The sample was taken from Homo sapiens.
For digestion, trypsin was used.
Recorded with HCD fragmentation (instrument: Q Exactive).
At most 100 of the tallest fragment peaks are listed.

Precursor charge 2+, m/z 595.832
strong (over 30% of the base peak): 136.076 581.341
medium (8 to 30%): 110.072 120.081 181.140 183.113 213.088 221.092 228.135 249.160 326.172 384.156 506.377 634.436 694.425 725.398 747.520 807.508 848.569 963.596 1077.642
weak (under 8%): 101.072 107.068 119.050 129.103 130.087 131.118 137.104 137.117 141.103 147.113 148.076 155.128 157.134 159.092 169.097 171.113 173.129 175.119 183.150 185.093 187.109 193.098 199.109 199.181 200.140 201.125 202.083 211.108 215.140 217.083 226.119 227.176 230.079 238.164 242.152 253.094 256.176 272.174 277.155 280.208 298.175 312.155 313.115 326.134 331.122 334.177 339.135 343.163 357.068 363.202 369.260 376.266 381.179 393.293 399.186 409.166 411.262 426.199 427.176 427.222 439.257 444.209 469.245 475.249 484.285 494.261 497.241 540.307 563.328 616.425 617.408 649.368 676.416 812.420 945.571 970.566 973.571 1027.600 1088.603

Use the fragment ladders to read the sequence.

The neutral mass calculated from the precursor m/z 595.832 and charge 2+ is 1189.649 Da.

Starting from water plus a proton (19.018), the y series reads from the C-terminus:
y1 155.128: +136.110 = K(+8.01)
y2 256.176: +101.048 = T
y3 369.260: +113.084 = L/I
y4 484.285: +115.025 = D
y5 581.341: +97.056 = P
y6 694.425: +113.084 = L/I
y7 807.508: +113.083 = L/I
y8 970.566: +163.058 = Y
y9 1027.600: +57.034 = G
What is left from the last y ion to MH+: 163.06 = Y

Reading from the N-terminal end, the b series starts at a proton (1.007):
b2 221.092: +220.085 = a mass that would fit G + Y
b3 384.156: +163.064 = Y
b4 497.241: +113.085 = L/I

The matched sequence, YGYILPDITK[+8.0142], has a theoretical mass of 1189.647 Da. Note that the steps do not separate L from I.

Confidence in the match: 99%
Peak annotations:
| m/z | ion |
|---|---|
| 136.076 | imm Y |
| 137.117 | y1-H2O |
| 155.128 | y1 |
| 193.098 | a2 |
| 221.092 | b2 |
| 238.164 | y2-H2O |
| 256.176 | y2 |
| 326.172 | internal LPD |
| 334.177 | internal GYI |
| 369.260 | y3 |
| 384.156 | b3 |
| 427.222 | internal PDIT |
| 439.257 | internal ILPD |
| 469.245 | a4 |
| 484.285 | y4 |
| 497.241 | b4 |
| 563.328 | y5-H2O |
| 581.341 | y5 |
| 676.416 | y6-H2O |
| 694.425 | y6 |
| 807.508 | y7 |
| 970.566 | y8 |
| 1027.600 | y9 |